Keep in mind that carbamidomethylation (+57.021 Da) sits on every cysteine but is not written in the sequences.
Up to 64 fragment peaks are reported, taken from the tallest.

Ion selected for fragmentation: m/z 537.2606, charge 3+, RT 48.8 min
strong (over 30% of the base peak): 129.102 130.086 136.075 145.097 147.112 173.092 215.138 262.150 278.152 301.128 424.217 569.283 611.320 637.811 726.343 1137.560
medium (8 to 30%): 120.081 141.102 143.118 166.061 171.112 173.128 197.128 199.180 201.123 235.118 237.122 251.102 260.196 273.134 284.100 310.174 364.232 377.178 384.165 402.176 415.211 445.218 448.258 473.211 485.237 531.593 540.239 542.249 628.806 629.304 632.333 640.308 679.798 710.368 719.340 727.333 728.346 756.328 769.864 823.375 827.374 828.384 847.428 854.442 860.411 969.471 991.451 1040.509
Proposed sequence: ATYHPADKDYGLMK (very high, 99%)
Modifications: none | Molecular formula: C72H108N18O22S | Precursor error: -0.4 ppm | Explained intensity: 62% | Bond coverage: 12 of 13 | Protein: Protein phosphatase inhibitor 2 (PPP1R2, P41236) | Precursor neutral mass: 1608.760 Da | Order not shown by the fragments: G11-L12
Fragment assignments: 147.112 (y1) | 278.152 (y2) | 448.258 (y4) | 611.320 (y5) | 726.343 (y6) | 854.442 (y7) | 969.471 (y8) | 485.237 (y8++) | 1040.509 (y9) | 1137.560 (y10) | 569.283 (y10++) | 637.811 (y11++) | 719.340 (y12++) | 769.864 (y13++) | 173.092 (b2) | 473.211 (b4) | 756.328 (b7) | 129.102 (y1-H2O) | 130.086 (y1-NH3) | 628.806 (y11-H2O++) | 629.304 (y11-NH3++) | 145.097 (a2) | 445.218 (a4) | 143.118 (int(GL-CO)) | 171.112 (int(GL)) | 235.118 (int(HP)) | 273.134 (int(YH-CO)) | 301.128 (int(YH)) | 384.165 (int(TYH-H2O)) | 402.176 (int(TYH)) | 136.075 (imm Y)

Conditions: Species sampled: Homo sapiens. Recorded for this sample: strain: K562; treatment: none (nuclear proteome); extract: nuclear extract, FASP digest; method: label-free, SAX fractionation; fraction: SAX pH 8. MS2 fragmentation method: HCD.